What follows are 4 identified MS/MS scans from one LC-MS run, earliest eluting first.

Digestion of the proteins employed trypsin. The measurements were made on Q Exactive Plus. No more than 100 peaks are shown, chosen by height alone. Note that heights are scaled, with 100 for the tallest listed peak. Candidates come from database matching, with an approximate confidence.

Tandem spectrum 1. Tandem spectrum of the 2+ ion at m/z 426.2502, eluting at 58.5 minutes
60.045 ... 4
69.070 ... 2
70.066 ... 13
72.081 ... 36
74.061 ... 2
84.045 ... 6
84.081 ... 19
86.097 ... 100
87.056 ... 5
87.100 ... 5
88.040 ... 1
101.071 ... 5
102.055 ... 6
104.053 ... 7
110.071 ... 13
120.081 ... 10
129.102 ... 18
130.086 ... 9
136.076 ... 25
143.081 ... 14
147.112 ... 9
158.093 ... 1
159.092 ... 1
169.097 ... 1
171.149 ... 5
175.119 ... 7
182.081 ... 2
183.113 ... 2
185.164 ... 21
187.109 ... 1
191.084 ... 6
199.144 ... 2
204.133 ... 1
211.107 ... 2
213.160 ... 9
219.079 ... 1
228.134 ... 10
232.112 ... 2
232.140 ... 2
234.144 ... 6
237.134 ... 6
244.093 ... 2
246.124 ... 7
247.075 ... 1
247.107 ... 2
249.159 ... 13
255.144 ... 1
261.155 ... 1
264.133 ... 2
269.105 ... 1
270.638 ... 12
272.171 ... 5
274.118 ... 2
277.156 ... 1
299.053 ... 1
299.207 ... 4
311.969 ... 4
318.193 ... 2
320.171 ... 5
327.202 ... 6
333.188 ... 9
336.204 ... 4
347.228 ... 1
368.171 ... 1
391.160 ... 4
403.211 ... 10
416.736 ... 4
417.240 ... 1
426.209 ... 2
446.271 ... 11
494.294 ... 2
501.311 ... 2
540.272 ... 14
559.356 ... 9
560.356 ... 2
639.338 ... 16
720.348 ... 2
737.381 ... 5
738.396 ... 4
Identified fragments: 175.119 = y1 | 272.171 = y2 | 403.211 = y3 | 540.272 = y4 | 270.638 = y4^2 | 639.338 = y5 | 320.171 = y5^2 | 738.396 = y6 | 213.160 = b2 | 158.093 = y1-NH3 | 255.144 = y2-NH3 | 185.164 = a2 | 171.149 = int VV-CO | 199.144 = int VV | 237.134 = int VH | 269.105 = int HM | 336.204 = int VVH | 70.066 = immonium P | 72.081 = immonium V | 86.097 = immonium L/I | 104.053 = immonium M | 110.071 = immonium H | 87.100 = immonium L/I iso1
Interpretation: LVVHMPR
Estimated confidence: 99%
Share of listed intensity explained: 52%
Organism: Bos taurus

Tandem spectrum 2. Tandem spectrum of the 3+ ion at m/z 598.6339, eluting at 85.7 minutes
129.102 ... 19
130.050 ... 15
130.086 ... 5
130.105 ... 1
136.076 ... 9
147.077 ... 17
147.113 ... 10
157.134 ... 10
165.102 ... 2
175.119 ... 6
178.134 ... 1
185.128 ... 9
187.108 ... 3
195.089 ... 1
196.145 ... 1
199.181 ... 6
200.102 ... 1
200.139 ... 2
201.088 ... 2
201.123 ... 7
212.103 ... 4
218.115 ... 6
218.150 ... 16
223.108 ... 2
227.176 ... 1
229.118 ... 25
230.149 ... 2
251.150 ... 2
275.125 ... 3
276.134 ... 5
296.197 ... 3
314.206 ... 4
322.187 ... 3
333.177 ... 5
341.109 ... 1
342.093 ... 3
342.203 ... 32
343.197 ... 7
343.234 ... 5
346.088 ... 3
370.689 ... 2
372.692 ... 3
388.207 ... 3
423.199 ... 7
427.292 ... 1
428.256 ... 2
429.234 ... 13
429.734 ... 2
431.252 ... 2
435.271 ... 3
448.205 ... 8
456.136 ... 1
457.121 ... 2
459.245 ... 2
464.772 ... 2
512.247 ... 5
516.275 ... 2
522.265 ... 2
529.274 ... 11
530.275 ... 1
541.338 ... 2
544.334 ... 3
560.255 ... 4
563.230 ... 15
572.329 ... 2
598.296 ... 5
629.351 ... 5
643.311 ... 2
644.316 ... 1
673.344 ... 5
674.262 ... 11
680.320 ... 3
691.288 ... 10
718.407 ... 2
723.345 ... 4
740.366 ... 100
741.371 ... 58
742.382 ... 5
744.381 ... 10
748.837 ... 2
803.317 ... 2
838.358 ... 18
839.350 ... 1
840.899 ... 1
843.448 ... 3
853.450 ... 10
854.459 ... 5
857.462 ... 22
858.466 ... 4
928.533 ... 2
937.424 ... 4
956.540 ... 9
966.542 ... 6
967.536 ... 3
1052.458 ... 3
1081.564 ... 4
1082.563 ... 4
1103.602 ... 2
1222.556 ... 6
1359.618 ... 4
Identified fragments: 147.113 = y1 | 218.150 = y2 | 333.177 = y3 | 448.205 = y4 | 563.230 = y5 | 691.288 = y6 | 838.358 = y7 | 937.424 = y8 | 1052.458 = y9 | 1222.556 = y11 | 1359.618 = y12 | 748.837 = y13^2 | 840.899 = y15^2 | 185.128 = b2 | 435.271 = b4 | 572.329 = b5 | 629.351 = b6 | 857.462 = b8 | 429.234 = b8^2 | 1103.602 = b10 | 129.102 = y1-H2O | 130.086 = y1-NH3 | 200.139 = y2-H2O | 201.123 = y2-NH3 | 674.262 = y6-NH3 | 157.134 = a2 | 544.334 = a5 | 322.187 = int ALH | 346.088 = int DDD | 388.207 = int LHH | 423.199 = int HGLD | 459.245 = int ALHH | 130.105 = y1-H2O iso1 | 429.734 = b8^2 iso1 | 858.466 = b8 iso1
Interpretation: IALHHGLDVFQDDDAK
Estimated confidence: 99%
Share of listed intensity explained: 35%

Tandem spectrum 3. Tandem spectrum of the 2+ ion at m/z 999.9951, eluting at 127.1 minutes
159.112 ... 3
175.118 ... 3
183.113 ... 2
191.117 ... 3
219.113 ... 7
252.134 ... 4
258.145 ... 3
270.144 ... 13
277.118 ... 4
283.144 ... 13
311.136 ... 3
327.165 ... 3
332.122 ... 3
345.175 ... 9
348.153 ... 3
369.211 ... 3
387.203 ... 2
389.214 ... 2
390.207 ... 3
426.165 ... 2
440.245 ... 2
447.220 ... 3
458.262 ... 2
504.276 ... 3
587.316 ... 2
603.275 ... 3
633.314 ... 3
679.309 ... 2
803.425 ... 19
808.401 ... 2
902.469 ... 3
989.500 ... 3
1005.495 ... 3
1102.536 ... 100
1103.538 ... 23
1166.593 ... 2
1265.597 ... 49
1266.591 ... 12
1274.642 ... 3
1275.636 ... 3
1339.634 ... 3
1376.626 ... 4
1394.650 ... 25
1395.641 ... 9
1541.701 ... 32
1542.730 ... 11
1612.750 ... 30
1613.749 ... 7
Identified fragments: 175.118 = y1 | 504.276 = y4 | 633.314 = y5 | 803.425 = y7 | 1005.495 = y9 | 1102.536 = y10 | 1265.597 = y11 | 1394.650 = y12 | 1541.701 = y13 | 1612.750 = y14 | 458.262 = b5 | 1376.626 = y12-H2O | 183.113 = b2-H2O | 270.144 = b3-H2O | 369.211 = b4-H2O | 440.245 = b5-H2O | 587.316 = b6-H2O | 191.117 = int AF-CO | 219.113 = int AF | 258.145 = int SVA | 277.118 = int FE | 345.175 = int SSVA | 348.153 = int AFE | 447.220 = int VAFE | 1103.538 = y10 iso1 | 1266.591 = y11 iso1 | 1613.749 = y14 iso1
Interpretation: LSSVAFEYPSDAVEEVTR
Estimated confidence: 90%
Share of listed intensity explained: 82%

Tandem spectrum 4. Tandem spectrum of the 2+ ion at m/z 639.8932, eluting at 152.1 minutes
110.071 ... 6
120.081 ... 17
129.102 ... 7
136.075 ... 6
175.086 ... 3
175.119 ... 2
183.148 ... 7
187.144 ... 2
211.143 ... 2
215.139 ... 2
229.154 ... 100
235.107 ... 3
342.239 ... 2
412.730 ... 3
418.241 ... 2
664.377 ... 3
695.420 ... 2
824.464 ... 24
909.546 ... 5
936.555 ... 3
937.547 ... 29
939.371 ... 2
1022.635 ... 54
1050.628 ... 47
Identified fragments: 229.154 = y2 | 342.239 = y3 | 215.139 = b2 | 695.420 = b6 | 824.464 = b7 | 412.730 = b7^2 | 937.547 = b8 | 1050.628 = b9 | 211.143 = y2-H2O | 187.144 = a2 | 909.546 = a8 | 1022.635 = a9
Interpretation: TLRPLNELLPL
Estimated confidence: 99%
Share of listed intensity explained: 82%